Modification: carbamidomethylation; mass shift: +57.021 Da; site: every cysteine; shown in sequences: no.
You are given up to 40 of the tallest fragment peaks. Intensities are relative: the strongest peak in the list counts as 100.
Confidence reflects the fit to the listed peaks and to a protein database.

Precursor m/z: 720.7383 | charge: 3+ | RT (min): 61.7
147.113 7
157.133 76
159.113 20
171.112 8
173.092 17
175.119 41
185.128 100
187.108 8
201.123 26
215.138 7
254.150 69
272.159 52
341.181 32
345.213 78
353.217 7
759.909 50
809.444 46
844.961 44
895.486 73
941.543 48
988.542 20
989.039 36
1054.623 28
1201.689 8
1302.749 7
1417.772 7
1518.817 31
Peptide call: IASVTAVTDTFITERPIPTK
Estimated probability: 99%
Modified residues: none | Molecular formula: C97H162N24O31 | Monoisotopic mass: 2159.1838 Da | Share of listed intensity explained: 92% | Bonds covered: 13 of 19 | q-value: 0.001 | Measured neutral mass: 2159.193 Da | Residues the ladder does not order: I1-A2, T13-I17, P18-T19
Marked peaks: 147.11 y1, 157.13 a2, 159.11 SV-CO internal, 171.11 AV internal, 173.09 TA internal, 185.13 b2, 187.11 SV internal, 201.12 VT internal, 215.14 IT internal, 254.15 b3-H2O, 272.16 b3, 345.21 y3, 353.22 b4-H2O, 759.91 y13++, 809.44 y14++, 844.96 y15++, 895.49 y16++, 941.54 y8, 988.54 y18++, 989.04 y18++ M+1, 1054.62 y9, 1201.69 y10, 1302.75 y11, 1417.77 y12, 1518.82 y13

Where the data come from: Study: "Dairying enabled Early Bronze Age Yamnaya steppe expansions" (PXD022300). Sample conditions: organism: Homo sapiens; material: dental calculus (ancient). Enzyme: trypsin. The experiment used Q Exactive HF as its mass spectrometer.